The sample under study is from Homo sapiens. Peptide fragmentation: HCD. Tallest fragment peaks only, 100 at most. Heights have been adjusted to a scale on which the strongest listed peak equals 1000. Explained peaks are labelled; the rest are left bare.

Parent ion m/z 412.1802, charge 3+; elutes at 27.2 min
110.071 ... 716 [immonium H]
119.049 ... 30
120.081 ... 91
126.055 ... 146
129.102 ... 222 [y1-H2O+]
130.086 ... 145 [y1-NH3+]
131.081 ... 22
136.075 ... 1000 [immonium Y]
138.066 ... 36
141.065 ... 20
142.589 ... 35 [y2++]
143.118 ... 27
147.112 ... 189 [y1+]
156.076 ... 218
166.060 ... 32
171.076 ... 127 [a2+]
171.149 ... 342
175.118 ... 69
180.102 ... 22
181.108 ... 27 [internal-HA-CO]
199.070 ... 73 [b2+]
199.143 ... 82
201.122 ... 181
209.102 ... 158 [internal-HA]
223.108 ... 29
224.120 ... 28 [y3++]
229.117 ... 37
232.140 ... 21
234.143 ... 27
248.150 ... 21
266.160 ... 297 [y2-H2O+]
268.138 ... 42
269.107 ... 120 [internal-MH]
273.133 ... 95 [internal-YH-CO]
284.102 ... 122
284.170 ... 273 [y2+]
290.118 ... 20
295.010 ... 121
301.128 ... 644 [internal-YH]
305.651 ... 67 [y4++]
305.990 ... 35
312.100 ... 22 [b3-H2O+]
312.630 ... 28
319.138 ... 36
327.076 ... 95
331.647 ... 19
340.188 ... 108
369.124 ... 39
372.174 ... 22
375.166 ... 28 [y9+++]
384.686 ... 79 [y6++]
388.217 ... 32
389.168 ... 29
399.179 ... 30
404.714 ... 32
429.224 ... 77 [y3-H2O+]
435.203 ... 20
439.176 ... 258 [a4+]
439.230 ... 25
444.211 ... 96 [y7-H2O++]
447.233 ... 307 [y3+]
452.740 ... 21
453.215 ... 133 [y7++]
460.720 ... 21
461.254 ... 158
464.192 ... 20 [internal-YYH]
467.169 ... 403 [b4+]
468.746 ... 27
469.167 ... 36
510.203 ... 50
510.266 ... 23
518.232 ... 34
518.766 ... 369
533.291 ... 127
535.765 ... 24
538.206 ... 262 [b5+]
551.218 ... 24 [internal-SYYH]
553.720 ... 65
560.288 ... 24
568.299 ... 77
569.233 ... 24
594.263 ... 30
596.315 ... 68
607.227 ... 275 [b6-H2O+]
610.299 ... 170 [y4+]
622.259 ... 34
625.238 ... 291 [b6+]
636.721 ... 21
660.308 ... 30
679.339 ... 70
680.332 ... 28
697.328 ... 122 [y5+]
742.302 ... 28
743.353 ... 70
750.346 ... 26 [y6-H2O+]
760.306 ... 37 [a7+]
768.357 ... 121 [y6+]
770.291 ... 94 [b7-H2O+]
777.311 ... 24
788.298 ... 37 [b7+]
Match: (-17.03)-QSMHASYYHK - 0.99
Modified residues: cyclisation to pyroglutamate on the N-terminus
Precursor mass error: -4.0 ppm
Bond coverage: 9 of 9
Observed mass: 1233.519 Da
Residues the ladder does not order: none